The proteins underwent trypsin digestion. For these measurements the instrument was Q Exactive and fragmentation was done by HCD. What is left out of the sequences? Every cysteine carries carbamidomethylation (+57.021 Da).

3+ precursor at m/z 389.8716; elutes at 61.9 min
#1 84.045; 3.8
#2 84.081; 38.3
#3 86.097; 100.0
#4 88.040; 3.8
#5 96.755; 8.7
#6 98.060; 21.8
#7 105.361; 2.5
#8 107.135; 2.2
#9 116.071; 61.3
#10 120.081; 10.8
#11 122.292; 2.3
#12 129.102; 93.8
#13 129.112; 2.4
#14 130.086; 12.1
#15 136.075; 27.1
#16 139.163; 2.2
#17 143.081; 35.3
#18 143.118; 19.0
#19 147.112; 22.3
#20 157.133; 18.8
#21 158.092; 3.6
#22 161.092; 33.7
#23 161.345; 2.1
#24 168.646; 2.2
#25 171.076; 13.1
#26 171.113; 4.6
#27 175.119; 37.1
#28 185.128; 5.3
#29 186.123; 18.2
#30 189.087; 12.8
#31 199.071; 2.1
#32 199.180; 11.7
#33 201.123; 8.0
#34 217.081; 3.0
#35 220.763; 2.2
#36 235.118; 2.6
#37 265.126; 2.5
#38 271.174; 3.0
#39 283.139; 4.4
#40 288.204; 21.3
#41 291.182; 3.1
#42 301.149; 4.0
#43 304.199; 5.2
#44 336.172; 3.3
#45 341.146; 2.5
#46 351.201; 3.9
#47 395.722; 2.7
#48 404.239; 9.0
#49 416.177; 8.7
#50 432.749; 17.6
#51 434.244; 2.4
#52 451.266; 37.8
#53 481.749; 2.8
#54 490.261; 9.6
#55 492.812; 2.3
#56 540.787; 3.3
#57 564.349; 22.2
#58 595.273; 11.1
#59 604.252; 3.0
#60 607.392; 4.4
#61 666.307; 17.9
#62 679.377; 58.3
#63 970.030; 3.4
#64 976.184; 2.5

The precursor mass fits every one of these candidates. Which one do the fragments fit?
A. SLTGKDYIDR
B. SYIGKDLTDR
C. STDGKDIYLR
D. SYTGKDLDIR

STDGKDIYLR, option C. Match counts for b and y ions: 3 for A, 2 for B, 11 for C and 3 for D.

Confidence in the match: secure
Assigned peaks:
y_1+: 175.119
y_2+: 288.204
y_3+: 451.266
y_4+: 564.349
y_5+: 679.377
y_6++: 404.239
y_7++: 432.749
y_8++: 490.261
y_9++: 540.787
b_2+: 189.087
b_6+: 604.252
y_1-NH3+: 158.092
y_2-NH3+: 271.174
y_6-NH3++: 395.722
y_8-NH3++: 481.749
b_2-H2O+: 171.076
a_2+: 161.092
int(GK): 186.123
int(TD-H2O): 199.071
int(TD): 217.081
int(DGK): 301.149
int(DGKD): 416.177
immonium K-NH3: 84.081
immonium L/I: 86.097
immonium D: 88.040
immonium R: 129.112
immonium Y: 136.075